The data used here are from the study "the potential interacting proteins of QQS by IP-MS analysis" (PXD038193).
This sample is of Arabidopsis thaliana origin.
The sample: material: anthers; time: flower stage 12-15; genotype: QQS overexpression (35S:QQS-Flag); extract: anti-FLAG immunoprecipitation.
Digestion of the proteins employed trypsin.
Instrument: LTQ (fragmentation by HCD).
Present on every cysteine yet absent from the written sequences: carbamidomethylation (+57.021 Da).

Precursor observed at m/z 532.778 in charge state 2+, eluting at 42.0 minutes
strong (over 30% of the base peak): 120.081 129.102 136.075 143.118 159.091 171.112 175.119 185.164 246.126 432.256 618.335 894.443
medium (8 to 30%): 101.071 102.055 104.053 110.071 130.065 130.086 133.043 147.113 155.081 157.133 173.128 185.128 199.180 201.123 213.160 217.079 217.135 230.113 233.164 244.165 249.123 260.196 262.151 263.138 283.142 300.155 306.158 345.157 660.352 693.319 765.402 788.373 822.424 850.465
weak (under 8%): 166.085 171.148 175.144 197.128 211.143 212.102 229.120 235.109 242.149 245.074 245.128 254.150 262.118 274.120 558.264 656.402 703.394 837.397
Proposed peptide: AVEFWGLSR (99%)
Calculated monoisotopic mass: 1063.5451 Da; Backbone bonds with an ion: 6 of 8; Observed mass: 1063.541 Da; Residues whose order the peaks leave open: A1-V2, G6-L7
Peak assignments: y1 (175.12) | y2 (262.15) | y4 (432.26) | y5 (618.34) | y6 (765.40) | y7 (894.44) | b2 (171.11) | b3 (300.16) | a2 (143.12) | internal-LS-CO (173.13) | internal-LS (201.12) | internal-VE (229.12) | imm(E) (102.06) | imm(F) (120.08) | imm(W) (159.09)